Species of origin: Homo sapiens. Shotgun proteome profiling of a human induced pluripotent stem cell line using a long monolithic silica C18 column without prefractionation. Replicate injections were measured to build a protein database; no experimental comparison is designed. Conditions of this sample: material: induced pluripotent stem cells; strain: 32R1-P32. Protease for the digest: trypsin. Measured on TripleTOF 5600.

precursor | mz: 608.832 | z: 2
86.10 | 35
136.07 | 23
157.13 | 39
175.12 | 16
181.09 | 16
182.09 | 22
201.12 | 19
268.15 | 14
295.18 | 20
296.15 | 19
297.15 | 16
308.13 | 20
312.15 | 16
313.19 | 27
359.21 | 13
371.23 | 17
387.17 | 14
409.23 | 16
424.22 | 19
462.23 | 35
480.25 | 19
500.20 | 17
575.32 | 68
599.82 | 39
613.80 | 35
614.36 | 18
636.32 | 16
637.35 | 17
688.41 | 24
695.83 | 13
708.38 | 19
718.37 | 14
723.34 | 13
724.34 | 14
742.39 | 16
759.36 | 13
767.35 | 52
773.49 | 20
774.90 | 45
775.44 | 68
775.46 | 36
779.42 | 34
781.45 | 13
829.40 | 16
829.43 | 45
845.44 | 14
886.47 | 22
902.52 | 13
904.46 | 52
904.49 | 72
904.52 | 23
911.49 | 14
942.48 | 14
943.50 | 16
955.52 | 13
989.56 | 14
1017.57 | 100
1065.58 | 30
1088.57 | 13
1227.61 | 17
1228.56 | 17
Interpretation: QALESILASER
Estimated confidence: near certain, 99%
Molecular formula: C51H89N15O19
Intensity explained: 34%
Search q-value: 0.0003
Species: Homo sapiens
Labelled peaks: y9 1017.57; y8 904.49; y5 575.32; y7 775.44; y4 462.23; immonium L/I 86.10; b3 313.19; y6 688.41; b2-H2O 182.09; y8-H2O 886.47; b3-H2O 295.18; b4-H2O 424.22; y1 175.12